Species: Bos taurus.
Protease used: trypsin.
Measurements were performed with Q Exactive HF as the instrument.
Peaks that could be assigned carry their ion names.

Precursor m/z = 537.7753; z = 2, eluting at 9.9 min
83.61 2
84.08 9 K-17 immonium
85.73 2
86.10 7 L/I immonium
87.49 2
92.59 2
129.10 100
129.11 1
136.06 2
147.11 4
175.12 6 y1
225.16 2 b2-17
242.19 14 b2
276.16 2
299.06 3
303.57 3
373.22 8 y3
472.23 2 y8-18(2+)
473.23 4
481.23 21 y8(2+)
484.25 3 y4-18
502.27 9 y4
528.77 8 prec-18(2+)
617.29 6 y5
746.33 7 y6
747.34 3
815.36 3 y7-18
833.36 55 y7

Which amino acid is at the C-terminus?
Arginine (R).

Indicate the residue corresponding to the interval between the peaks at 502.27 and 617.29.
The spacing comes out at 115.02. That corresponds to aspartate (D), residue mass 115.03.

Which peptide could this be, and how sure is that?
LKSEDEPTR - 99%

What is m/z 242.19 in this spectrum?
Peak at m/z 242.19, assigned b2: the first 2 residues (LK), charge 1+.